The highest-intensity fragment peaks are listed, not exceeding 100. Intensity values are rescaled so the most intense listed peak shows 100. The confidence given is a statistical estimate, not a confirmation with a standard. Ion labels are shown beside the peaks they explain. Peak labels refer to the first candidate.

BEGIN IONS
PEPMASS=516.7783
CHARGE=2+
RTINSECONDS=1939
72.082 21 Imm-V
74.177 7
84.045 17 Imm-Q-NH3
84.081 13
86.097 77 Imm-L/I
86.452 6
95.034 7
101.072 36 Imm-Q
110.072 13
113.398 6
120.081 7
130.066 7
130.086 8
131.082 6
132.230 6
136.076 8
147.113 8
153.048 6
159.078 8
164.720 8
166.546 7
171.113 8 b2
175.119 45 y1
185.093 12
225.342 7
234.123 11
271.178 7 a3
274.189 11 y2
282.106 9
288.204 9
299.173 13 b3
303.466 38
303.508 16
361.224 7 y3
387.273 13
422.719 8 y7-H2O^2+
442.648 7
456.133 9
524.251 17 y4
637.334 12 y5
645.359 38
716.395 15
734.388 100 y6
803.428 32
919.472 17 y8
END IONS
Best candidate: IGQPIM(diox)SVR - probable, 90%
PTMs: dioxidation on M6 | Calculated monoisotopic mass: 1031.5434 Da | Source protein: Large ribosomal subunit protein uL16 (RpL10, O61231) | Protein positions: 131-139 | Species: Drosophila melanogaster

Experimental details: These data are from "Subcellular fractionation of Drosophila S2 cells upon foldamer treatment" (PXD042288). Source species: Drosophila melanogaster. Recorded for this sample: material: cultured cells; medium: Schneider's Drosophila medium; time: 48 h. Proteins were cut into peptides with trypsin. The fragmentation method was HCD, and the measurements were made on Q Exactive HF.